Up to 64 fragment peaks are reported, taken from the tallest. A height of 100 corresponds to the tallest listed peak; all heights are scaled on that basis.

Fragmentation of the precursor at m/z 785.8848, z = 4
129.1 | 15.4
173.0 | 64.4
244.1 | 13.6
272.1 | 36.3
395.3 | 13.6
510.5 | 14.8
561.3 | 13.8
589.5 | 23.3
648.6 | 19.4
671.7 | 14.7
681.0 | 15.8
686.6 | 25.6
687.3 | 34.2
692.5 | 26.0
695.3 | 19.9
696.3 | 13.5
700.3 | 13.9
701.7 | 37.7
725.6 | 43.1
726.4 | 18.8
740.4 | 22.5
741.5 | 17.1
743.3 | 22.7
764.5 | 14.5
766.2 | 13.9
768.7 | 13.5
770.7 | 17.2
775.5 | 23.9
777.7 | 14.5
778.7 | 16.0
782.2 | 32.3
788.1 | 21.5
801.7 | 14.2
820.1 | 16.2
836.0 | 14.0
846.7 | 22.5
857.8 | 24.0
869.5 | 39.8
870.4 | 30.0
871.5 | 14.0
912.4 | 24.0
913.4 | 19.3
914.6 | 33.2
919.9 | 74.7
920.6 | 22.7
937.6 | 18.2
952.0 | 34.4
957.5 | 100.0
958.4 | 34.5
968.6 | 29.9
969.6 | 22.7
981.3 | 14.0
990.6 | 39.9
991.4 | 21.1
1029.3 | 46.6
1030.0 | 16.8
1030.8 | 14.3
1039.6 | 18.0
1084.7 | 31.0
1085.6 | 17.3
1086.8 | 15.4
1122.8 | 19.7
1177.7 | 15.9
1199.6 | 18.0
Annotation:
- b1, 173.0
- b2, 272.1
- y17^3+, 686.6
- b17^3+, 701.7
- y6, 740.4
- b13^2+, 766.2
- y21^3+, 857.8
- y7, 869.5
- b15^2+, 914.6
- y23^3+, 919.9
- b8, 937.6
- y24^3+, 957.5
- y8, 968.6
- y8 isotope, 969.6
- y25^3+, 990.6
- y17^2+, 1029.3
- y9, 1039.6
- b9, 1084.7
- b9 isotope, 1085.6
- y10, 1199.6
Plausible peptides:
1. (+43.01)-EVLADRPLFPHVLC(+57.02)HNC(+57.02)AVEFNFGQK	fair, 80%
Observed mass: 3139.510 Da

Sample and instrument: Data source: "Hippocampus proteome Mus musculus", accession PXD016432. This one is from Mus musculus. The digestion used trypsin. Fragment spectra were generated by HCD and measured on Orbitrap Fusion ETD. Fragments were measured at unit resolution, so match them within 0.5 m/z.